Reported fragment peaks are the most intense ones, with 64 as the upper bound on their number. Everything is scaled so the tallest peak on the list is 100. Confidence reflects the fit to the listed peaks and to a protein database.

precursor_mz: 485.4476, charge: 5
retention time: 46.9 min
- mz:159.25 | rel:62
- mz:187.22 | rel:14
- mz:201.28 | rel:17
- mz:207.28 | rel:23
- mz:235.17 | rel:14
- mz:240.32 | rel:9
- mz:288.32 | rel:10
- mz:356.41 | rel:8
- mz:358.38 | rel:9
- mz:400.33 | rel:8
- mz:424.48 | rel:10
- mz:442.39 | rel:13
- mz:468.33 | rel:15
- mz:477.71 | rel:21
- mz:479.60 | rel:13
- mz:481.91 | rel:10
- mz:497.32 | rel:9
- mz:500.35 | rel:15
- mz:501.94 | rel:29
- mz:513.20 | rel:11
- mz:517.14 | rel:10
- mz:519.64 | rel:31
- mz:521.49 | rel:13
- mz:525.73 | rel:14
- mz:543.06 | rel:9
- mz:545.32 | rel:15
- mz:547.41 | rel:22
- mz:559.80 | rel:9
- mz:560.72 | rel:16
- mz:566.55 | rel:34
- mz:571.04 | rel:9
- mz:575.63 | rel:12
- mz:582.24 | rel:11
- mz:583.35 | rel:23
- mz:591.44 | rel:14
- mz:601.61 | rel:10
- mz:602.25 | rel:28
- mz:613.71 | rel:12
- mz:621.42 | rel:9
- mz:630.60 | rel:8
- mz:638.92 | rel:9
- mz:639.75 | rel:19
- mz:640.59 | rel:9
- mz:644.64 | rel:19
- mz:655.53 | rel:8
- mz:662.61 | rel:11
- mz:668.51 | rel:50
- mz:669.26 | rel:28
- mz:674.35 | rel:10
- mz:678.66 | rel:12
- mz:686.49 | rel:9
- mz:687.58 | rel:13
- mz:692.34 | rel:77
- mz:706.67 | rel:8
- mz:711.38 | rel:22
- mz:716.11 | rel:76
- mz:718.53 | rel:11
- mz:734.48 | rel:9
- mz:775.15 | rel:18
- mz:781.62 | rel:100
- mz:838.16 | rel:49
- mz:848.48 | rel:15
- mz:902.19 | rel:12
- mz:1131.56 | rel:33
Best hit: SVYAAEKIMGGGKPWHKTC(+57.02)FR - 0.99
Formula: C109H167N31O28S2 | Precursor error: -0.9 ppm | Share of listed intensity explained: 52% | Cleavages seen: 13 of 20 | From protein: Cysteine and glycine-rich protein 3 (CSRP3, A0A6J0SQ70) | Residues: 127-147 | Species: Pogona vitticeps | Neutral mass: 2422.202 Da
Peak assignments: Imm-W 159.25, b2 187.22, y5^2+ 356.41, b9^2+ 497.32, y13^3+ 521.49, b10^2+ 525.73, b11-H2O^2+ 545.32, y8^2+ 566.55, y4 583.35, b6 621.42, y9^2+ 630.60, y17^3+ 668.51, y11^2+ 687.58, y18^3+ 692.34, y5 711.38, y12^2+ 716.11, y13^2+ 781.62, y14^2+ 838.16, y6 848.48, y15^2+ 902.19, y8 1131.56

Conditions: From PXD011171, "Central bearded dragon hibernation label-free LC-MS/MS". Species sampled: Pogona vitticeps. Proteolysis: trypsin. Mass spectrometer used: Orbitrap Fusion Lumos. Expect fragment mass errors of up to 0.5 m/z.